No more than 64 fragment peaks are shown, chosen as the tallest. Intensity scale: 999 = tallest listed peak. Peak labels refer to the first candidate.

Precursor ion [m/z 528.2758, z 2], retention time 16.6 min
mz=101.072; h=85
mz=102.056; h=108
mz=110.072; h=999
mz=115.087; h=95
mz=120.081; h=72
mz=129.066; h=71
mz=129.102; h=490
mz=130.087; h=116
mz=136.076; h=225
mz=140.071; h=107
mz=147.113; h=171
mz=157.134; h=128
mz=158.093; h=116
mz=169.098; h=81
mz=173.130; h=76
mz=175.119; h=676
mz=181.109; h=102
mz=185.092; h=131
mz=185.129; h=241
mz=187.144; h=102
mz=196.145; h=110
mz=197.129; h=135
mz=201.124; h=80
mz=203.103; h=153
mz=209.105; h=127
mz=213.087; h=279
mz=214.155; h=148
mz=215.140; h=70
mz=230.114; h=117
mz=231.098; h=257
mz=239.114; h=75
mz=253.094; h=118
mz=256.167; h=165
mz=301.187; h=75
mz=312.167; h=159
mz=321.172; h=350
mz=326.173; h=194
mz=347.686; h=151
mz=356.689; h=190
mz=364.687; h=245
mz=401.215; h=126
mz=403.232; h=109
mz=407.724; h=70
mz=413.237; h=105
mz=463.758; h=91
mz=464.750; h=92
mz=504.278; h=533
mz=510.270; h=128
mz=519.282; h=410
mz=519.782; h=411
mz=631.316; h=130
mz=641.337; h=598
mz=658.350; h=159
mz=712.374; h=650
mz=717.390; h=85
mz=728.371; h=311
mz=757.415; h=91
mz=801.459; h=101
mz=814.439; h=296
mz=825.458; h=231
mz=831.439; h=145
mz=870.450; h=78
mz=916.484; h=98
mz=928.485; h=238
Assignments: 110.07 imm(H); 175.12 y1; 712.37 y6; 641.34 y5; 504.28 y4; 321.17 y5(2+); 213.09 b2-H2O; 231.10 b2; 185.13 int. IA; 825.46 y7; 326.17 b3-H2O; 356.69 y6(2+); 312.17 y5-H2O(2+); 203.10 a2; 347.69 y6-H2O(2+); 197.13 int. TI-H2O; 157.13 int. IA-CO; 209.11 int. AH; 158.09 y1-NH3; 403.23 y3; 102.06 a1; 413.24 y7(2+); 181.11 int. AH-CO; 187.14 int. TI-CO; 463.76 y8(2+); 201.12 int. TV; 173.13 int. TV-CO; 239.11 int. HT; 215.14 int. TI
Candidate sequences:
  ETIAHTVER [highly likely]
Formula: C44H74N14O16; Mass error: -3.5 ppm; Measured neutral mass: 1054.537 Da; Order taken from the database: V7-E8

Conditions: The digesting enzyme was trypsin. Spectra were acquired on Q Exactive.